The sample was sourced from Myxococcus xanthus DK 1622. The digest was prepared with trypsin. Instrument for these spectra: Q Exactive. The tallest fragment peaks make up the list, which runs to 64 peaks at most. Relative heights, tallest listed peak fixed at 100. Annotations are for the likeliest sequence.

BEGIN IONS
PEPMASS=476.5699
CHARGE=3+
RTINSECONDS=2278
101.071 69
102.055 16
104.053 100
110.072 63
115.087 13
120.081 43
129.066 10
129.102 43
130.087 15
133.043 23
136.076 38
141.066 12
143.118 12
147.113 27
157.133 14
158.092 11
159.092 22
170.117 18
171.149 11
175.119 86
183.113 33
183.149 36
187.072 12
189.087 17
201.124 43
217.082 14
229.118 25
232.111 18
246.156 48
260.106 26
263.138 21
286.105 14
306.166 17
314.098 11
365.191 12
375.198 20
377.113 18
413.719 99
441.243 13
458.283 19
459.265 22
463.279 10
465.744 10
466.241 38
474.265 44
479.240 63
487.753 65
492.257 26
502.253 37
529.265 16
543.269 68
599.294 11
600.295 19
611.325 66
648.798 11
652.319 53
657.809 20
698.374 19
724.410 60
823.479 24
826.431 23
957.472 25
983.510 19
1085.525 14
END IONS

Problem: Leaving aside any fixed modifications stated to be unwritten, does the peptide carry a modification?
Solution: Yes. Present: carbamidomethylation on C5.

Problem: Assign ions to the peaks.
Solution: y1 = 175.12; y2 = 246.16; y3 = 375.20; y4 = 474.27; y5 = 611.33; y5 2+ = 306.17; y6 = 724.41; y7 = 823.48; y8 = 983.51; y8 2+ = 492.26; y10 2+ = 600.30; y11 2+ = 657.81; b2 = 229.12; y1-NH3 = 158.09; y11-H2O 2+ = 648.80; a2 = 201.12; internal SEC(+57.02) = 377.11; imm. E = 102.06; imm. H = 110.07; imm. C(cam) = 133.04

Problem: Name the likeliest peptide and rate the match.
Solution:
* LDSEC(+57.02)VLHVEAR (prob. 99%)

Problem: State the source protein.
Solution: DnaK family protein (MXAN_6605, Q1CY00), residues 1074 to 1085.

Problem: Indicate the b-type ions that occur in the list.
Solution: b2.

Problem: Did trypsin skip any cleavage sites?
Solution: None.